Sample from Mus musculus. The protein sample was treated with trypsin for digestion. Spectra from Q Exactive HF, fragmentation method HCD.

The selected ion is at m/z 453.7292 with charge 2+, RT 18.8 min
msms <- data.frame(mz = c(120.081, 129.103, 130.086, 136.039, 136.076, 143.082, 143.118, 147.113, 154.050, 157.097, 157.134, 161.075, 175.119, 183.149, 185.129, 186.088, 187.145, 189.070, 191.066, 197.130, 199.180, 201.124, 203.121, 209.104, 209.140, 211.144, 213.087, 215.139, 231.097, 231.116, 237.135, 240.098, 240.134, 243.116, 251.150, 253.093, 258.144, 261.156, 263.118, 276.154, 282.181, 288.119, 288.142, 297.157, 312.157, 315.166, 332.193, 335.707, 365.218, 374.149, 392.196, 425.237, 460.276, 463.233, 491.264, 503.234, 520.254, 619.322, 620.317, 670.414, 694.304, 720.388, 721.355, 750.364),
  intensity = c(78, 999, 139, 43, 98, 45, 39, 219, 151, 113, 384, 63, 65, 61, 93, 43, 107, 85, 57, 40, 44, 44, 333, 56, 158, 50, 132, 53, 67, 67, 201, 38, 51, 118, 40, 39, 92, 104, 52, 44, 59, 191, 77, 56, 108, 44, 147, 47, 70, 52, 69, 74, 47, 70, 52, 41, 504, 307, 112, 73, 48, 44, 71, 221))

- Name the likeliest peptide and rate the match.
  1) GVMVGMGQK	0.99

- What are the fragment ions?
  147.113: y1; 332.193: y3; 463.233: y4; 520.254: y5; 619.322: y6; 750.364: y7; 157.097: b2; 130.086: y1-NH3; 258.144: y2-NH3; 315.166: y3-NH3; 129.103: a2; 161.075: internal GM-CO; 186.088: internal GQ; 189.070: internal GM; 203.121: internal VM-CO; 231.116: internal VM; 374.149: internal GMGQ